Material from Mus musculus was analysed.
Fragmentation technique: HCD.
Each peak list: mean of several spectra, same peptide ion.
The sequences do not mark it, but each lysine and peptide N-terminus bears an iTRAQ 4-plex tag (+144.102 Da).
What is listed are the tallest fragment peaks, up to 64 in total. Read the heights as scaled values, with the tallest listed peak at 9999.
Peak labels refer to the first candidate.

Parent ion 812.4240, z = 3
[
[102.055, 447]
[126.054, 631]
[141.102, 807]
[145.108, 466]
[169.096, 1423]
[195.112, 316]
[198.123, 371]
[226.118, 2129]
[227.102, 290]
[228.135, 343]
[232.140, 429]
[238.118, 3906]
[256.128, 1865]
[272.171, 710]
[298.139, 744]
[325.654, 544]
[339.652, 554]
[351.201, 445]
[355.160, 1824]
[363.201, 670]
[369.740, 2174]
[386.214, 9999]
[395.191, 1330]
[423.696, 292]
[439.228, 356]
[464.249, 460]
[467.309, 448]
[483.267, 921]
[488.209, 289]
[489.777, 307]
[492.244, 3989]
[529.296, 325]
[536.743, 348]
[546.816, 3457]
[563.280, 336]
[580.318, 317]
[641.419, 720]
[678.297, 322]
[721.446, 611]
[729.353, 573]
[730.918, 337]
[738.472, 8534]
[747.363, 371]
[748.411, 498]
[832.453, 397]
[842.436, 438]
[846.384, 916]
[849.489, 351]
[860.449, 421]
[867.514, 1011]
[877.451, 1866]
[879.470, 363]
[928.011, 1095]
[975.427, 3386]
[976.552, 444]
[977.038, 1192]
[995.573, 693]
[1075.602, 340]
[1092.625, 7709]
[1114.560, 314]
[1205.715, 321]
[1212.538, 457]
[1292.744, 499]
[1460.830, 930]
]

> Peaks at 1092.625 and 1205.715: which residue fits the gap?
The gap equals 113.090 and corresponds to leucine or isoleucine (L/I), which has a residue mass of 113.084.

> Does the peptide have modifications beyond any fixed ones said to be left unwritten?
Yes, modified as follows: phosphorylation on T3.

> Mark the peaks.
E immonium (102.06), internal PA-CO (141.10), whole tag (145.11), internal PA (169.10), internal PP (195.11), internal PQ-CO (198.12), internal PQ (226.12), internal EP (227.10), b1+ (232.14), internal PAS-H2O (238.12), internal PAS (256.13), y2+ (272.17), internal PAE (298.14), internal PQE (355.16), internal PPPA (363.20), y5++ (369.74), b3-H3PO4+ (386.21), internal PPAE (395.19), internal PPK (467.31), b4-H3PO4+ (483.27), y7-NH3++ (489.78), internal PPPAE (492.24), y8++ (546.82), internal PPAEPA (563.28), b5-H3PO4+ (580.32), y4+ (641.42), b5+ (678.30), y5-NH3+ (721.45), y12++ (730.92), y5+ (738.47), b7-H3PO4+ (748.41), b7+ (846.38), y6+ (867.51), b8-H3PO4+ (877.45), y16++ (928.01), b8+ (975.43), y7+ (995.57), y8-NH3+ (1075.60), y8+ (1092.63), y9+ (1205.72), b11-H2O+ (1212.54), y10+ (1292.74), y12+ (1460.83)

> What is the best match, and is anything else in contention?
SAT(+79.97)PPPAEPASLPQEPPKPR (95%)

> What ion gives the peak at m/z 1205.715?
Identity of m/z 1205.715: y9+ - the last 9 residues (LPQEPPKPR), charge 1+.

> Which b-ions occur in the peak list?
b1, b5, b7 and b8.

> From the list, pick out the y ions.
y2, y4, y5, y6, y7, y8, y9, y10, y12 and y16.